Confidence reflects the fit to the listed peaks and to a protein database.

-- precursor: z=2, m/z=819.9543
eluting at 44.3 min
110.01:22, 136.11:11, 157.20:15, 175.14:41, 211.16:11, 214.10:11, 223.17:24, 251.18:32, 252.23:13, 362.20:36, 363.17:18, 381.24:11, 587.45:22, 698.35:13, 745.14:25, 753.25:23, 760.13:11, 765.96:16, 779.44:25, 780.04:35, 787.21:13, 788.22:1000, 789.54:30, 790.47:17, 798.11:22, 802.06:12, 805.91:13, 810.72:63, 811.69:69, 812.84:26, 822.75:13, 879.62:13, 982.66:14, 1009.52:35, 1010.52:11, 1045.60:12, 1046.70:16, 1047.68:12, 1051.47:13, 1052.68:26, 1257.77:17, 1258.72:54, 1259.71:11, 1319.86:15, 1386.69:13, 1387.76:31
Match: RVPISGPATPVLM[+15.9949]ER (toss-up)
Measured neutral mass: 1637.894 Da
Peak annotations:
m/z 175.14: y1
m/z 587.45: y11++

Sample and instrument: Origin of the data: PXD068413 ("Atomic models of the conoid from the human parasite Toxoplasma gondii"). The biological material was derived from Toxoplasma gondii. Isolated conoid preparation run on 12% Bis-Tris SDS-PAGE, lanes cut into three sections and pooled, in-gel trypsin digestion; 2 h gradient on C18 CSH nanocolumn, Orbitrap Eclipse OT-IT-HCD. Cleaved with trypsin. Acquisition was done on Orbitrap Eclipse. The fragment scans are low resolution (about ±0.5 m/z).